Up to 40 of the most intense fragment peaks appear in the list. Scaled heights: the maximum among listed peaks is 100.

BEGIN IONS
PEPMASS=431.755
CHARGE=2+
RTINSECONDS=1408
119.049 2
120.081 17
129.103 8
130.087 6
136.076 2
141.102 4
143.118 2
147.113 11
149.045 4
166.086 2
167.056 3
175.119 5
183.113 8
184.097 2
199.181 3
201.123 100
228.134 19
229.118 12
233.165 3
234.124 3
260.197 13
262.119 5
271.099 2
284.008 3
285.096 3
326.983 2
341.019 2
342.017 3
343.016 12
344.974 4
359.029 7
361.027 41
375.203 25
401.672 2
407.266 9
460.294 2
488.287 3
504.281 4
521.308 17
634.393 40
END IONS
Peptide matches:
1. DLLNFLK | 0.99
Modifications: none
Elemental formula: C41H67N9O11
Calculated mass: 861.4960 Da
Bonds covered: 5 of 6
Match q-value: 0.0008
Measured neutral mass: 861.495 Da
Peak identities: 147.113 is y1 | 260.197 is y2 | 407.266 is y3 | 521.308 is y4 | 634.393 is y5 | 229.118 is b2 | 129.103 is y1-H2O | 130.087 is y1-NH3 | 504.281 is y4-NH3 | 201.123 is a2 | 228.134 is int(LN) | 234.124 is int(NF-CO) | 262.119 is int(NF) | 375.203 is int(LNF) | 488.287 is int(LLNF) | 120.081 is imm F

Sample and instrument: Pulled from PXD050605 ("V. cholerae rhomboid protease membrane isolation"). Sample organism: Vibrio cholerae O1 biovar El Tor str. N16961. Sample details: strain: N16961; material: membrane fraction; fraction: gel band 10. The digest was prepared with trypsin. Spectra from Orbitrap Fusion Lumos.